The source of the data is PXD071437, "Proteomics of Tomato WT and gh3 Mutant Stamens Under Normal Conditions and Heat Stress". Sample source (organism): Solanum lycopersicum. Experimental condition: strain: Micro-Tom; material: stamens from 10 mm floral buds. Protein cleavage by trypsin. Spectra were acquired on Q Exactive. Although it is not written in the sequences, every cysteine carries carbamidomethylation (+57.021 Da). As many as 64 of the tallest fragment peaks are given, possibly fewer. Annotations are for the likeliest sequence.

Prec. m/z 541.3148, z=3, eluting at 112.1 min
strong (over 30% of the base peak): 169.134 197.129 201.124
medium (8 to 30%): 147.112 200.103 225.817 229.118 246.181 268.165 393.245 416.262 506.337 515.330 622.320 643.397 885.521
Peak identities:
147.112 → y1 +K
246.181 → y2 +V
393.245 → y3 +F
197.129 → y3(2+)
506.337 → y4 +L
643.397 → y5 +H
885.521 → y7 +LE
229.118 → b2 +VE
201.124 → a2
200.103 → int. AQ
268.165 → int. PVA
Ranked matches:
* VEPVAQLLEHLFVK, 99%
Formula: C77H124N18O20 | Monoisotopic mass: 1620.9239 Da | Precursor mass error: -0.8 ppm | Share of listed intensity explained: 63% | Cleavages seen: 7 of 13 | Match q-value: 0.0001 | Precursor neutral mass: 1620.923 Da | Order not shown by the fragments: V1-E2, P3-L7, L8-E9